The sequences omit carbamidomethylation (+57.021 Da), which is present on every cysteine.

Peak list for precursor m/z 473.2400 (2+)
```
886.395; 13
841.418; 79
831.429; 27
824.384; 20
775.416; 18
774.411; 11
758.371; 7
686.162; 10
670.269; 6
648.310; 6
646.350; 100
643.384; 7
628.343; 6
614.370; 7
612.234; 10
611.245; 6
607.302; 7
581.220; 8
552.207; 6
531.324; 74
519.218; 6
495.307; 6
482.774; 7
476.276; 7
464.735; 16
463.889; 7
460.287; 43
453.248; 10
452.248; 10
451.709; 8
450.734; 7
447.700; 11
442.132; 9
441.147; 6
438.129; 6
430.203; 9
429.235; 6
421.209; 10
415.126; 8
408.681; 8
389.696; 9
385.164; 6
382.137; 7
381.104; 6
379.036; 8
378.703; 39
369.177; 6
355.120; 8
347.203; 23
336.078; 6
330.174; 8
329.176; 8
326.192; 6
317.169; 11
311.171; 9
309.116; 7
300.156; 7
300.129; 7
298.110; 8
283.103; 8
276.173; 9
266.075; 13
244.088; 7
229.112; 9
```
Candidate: NGQDALATR (confidence 99%)
PTMs: none
Molecular formula: C37H64N14O15
Share of listed intensity explained: 41%
Backbone bonds with an ion: 6 of 8
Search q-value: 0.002
Peptide ends: one end was not made by the enzyme
Assignments: y3 at 347.203; y4 at 460.287; y5 at 531.324; y6 at 646.350; y7 at 774.411; y8 at 831.429; b3 at 300.129; y3-NH3 at 330.174; y6-H2O at 628.343; y7-H2O++ at 378.703; b3-NH3 at 283.103; DAL internal at 300.156

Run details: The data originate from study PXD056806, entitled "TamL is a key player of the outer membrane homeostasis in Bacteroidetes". The specimen is from Flavobacterium johnsoniae. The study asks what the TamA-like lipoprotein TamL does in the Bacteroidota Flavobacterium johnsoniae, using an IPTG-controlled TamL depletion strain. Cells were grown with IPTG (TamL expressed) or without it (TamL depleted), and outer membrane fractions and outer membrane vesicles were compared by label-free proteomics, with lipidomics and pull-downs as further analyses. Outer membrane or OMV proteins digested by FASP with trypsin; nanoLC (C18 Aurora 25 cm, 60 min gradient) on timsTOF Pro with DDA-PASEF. The digesting enzyme was trypsin. Recorded on timsTOF Pro.